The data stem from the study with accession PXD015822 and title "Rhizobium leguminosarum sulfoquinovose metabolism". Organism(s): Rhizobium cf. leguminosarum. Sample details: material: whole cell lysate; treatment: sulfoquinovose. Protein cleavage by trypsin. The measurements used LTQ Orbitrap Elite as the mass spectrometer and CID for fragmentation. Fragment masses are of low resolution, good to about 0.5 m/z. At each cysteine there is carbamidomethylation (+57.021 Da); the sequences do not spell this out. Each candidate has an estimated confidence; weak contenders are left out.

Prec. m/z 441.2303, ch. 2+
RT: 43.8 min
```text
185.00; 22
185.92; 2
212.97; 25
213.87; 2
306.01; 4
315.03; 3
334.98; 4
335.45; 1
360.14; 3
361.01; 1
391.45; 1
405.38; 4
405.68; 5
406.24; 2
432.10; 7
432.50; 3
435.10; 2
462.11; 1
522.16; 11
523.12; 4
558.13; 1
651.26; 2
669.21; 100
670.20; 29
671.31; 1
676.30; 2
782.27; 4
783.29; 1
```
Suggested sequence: VLFSEMR [99%]
Mods: none; Formula: C39H64N10O11S; Monoisotopic mass: 880.4477 Da; Cleavages seen: 5 of 6; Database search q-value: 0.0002; Neutral mass: 880.446 Da
Peak identities:
```text
185.00; 22 a2
185.92; 2 none
212.97; 25 b2
213.87; 2 none
306.01; 4 y2
315.03; 3 none
334.98; 4 y5++
335.45; 1 none
360.14; 3 b3
361.01; 1 none
391.45; 1 none
405.38; 4 none
405.68; 5 none
406.24; 2 none
432.10; 7 prec-H2O++
432.50; 3 none
435.10; 2 y3
462.11; 1 none
522.16; 11 y4
523.12; 4 y4 13C
558.13; 1 none
651.26; 2 none
669.21; 100 y5
670.20; 29 y5 13C
671.31; 1 none
676.30; 2 none
782.27; 4 y6
783.29; 1 y6 13C
```